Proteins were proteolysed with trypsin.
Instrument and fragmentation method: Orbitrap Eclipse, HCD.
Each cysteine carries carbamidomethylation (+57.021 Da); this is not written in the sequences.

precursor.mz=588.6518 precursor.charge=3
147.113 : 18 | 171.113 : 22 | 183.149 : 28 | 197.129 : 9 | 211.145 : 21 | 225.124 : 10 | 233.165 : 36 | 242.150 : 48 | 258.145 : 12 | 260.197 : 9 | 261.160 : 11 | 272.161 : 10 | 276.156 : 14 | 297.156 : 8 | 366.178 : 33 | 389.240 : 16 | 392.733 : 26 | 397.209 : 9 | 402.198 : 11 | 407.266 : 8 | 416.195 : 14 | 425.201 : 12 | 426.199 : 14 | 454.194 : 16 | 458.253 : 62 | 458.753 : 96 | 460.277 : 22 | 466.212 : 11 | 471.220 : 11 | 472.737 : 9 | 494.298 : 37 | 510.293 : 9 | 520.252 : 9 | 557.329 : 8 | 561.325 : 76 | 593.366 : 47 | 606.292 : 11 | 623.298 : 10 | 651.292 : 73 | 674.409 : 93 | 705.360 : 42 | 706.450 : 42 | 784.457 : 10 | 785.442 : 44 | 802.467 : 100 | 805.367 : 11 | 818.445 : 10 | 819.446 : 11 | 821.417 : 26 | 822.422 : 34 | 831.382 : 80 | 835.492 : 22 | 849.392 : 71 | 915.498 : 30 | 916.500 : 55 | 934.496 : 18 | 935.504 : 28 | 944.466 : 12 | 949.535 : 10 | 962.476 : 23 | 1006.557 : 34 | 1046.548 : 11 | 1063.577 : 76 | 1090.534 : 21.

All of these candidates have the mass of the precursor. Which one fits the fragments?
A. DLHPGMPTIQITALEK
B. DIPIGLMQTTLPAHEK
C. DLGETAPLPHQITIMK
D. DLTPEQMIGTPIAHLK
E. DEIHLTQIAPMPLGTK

Option A: DLHPGMPTIQITALEK. b and y ions matched in the spectrum: 15 for A, 2 for B, 1 for C, 2 for D and 1 for E.

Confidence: 99%
Annotated peaks: y(1) 147.113, internal IQ 242.150, y(2)-H2O 258.145, y(5)-H2O^2+ 272.161, y(2) 276.156, b(3) 366.178, y(3) 389.240, y(7)-H2O^2+ 392.733, b(8)-H2O^2+ 416.195, b(8)^2+ 425.201, y(4) 460.277, b(9)-H2O^2+ 472.737, b(5) 520.252, y(10)^2+ 557.329, y(5) 561.325, a(6) 623.298, b(6) 651.292, y(6) 674.409, y(7)-H2O 784.457, y(7)-NH3 785.442, y(7) 802.467, b(8)-H2O 831.382, b(8) 849.392, b(9)-H2O 944.466, b(9) 962.476, b(10) 1090.534